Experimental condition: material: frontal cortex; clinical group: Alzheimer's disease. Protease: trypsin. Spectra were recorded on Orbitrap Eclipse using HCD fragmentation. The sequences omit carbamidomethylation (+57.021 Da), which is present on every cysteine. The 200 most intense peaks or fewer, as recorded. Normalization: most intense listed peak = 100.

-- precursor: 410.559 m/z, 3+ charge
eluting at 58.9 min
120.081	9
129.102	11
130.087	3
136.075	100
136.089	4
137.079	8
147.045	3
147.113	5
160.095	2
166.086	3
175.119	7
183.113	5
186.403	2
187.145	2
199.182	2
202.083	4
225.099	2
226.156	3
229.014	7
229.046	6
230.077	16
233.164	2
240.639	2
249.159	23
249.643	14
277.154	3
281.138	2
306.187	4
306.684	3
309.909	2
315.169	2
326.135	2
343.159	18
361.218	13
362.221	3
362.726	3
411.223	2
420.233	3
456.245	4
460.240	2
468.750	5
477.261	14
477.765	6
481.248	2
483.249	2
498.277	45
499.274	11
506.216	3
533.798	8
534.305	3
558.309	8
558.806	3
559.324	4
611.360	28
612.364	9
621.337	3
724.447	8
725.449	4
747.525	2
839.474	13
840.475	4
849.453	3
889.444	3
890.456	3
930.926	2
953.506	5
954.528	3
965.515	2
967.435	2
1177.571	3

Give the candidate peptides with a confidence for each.
YLNDLIHSVR, 99%

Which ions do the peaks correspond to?
Imm-Y	136.08
Imm-Y+i	137.08
y1	175.12
internal-ND-CO	202.08
internal-HS	225.10
internal-ND	230.08
y4-H2O²⁺	240.64
a2	249.16
y4²⁺	249.64
b2	277.15
y5²⁺	306.19
internal-LND	343.16
y3	361.22
y3+i	362.22
y6²⁺	362.73
y7²⁺	420.23
internal-LNDL	456.25
y8-NH3²⁺	468.75
y8²⁺	477.26
y8²⁺+i	477.77
y4-NH3	481.25
y4	498.28
b4	506.22
y9²⁺	533.80
y9²⁺+i	534.31
y5	611.36
y5+i	612.36
y6	724.45
y6+i	725.45
y7	839.47
y7+i	840.48
y8	953.51